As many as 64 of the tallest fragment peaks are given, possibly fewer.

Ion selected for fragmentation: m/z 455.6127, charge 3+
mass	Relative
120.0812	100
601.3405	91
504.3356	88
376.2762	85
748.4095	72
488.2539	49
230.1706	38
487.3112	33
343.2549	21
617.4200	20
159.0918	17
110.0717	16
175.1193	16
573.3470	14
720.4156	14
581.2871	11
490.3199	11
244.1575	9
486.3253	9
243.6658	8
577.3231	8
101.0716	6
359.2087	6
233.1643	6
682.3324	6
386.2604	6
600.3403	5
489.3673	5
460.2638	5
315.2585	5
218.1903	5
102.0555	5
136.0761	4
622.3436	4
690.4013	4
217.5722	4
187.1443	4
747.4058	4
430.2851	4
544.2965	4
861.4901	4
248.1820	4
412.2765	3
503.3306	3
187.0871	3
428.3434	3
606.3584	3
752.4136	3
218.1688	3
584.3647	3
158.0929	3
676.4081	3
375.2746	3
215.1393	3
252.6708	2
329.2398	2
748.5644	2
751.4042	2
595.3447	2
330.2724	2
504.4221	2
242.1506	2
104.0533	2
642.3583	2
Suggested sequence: [+229.1629]-EELFIQK[+229.1629], 0.99
Mods: a TMT 6/10/11-plex tag on the N-terminus and a TMT 6/10/11-plex tag on K7
Chemical formula: C58[13C]8H107N11[15N]2O17
Calculated mass: 1363.8117 Da
Precursor error: +3.3 ppm
Intensity explained: 73%
Backbone bonds with an ion: 5 of 6
Observed mass: 1363.816 Da
Order not fixed by the main ion series: E1-E2
Annotated peaks: Q immonium (101.0716) | E immonium (102.0555) | F immonium (120.0812) | intact tag (230.1706) | internal IQ (242.1506) | y2-NH3 2+ (244.1575) | y2 2+ (252.6708) | y1 (376.2762) | a2 (460.2638) | y2-H2O (486.3253) | y2-NH3 (487.3112) | b2 (488.2539) | y2 (504.3356) | a3 (573.3470) | b3 (601.3405) | y3 (617.4200) | a4 (720.4156) | b4 (748.4095) | b5 (861.4901)

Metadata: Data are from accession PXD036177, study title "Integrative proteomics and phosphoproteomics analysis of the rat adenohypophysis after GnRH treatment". The sample was taken from Rattus norvegicus. Protease: trypsin. Spectra from Q Exactive HF, fragmentation method HCD.